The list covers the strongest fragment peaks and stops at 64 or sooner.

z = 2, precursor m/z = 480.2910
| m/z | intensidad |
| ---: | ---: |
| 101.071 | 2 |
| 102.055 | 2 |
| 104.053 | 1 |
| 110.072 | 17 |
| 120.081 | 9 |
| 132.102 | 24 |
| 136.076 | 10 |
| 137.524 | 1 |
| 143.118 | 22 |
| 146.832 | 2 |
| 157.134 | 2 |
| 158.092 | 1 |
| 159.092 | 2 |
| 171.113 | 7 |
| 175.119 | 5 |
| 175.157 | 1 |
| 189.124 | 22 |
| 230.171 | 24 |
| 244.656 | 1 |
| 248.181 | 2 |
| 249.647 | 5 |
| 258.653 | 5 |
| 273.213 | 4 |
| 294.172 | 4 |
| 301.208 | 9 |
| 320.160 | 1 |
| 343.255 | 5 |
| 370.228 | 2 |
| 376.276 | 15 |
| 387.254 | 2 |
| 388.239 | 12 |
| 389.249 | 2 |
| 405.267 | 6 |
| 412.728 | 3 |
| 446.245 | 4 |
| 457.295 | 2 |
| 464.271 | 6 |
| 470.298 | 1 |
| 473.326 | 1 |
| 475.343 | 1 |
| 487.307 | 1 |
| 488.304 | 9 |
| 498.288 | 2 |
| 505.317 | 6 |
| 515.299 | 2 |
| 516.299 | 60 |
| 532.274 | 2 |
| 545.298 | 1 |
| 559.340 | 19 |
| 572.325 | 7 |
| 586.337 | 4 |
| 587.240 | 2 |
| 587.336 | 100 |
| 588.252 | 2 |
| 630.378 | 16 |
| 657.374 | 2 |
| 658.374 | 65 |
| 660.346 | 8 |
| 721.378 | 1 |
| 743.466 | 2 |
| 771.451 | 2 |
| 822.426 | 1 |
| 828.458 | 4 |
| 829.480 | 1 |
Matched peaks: 132.102 is y1 +L; 189.124 is y2 +G; 301.208 is b1 +[TMT6plex]-A; 388.239 is b2 +S; 516.299 is b3 +Q; 587.336 is b4 +A; 658.374 is b5 +A; 771.451 is b6 +L; 171.113 is y2-18; 370.228 is b2-18; 498.288 is b3-18; 273.213 is a1; 488.304 is a3; 559.340 is a4; 630.378 is a5; 743.466 is a6; 101.071 is imm Q; 230.171 is intact tag
Candidate: [TMT6plex]-ASQAALGL
Probability correct: 0.99
Formula: C39[13C]4H75N10[15N]O13
Bonds covered: 7 of 7
Organism: Homo sapiens
Peptide ends: one end was not made by the enzyme

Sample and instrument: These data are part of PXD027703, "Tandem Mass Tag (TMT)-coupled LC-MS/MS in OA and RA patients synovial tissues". Sample source (organism): Homo sapiens. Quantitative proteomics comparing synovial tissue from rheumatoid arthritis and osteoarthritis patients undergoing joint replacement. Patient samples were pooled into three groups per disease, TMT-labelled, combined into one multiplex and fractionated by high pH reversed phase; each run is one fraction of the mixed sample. Conditions of this sample: run type: fraction series; material: synovial tissue; mixed groups: rheumatoid arthritis pools and osteoarthritis pools; extract: high pH reversed-phase peptide fraction. Digest: trypsin. Fragmentation by HCD; spectra measured on Q Exactive.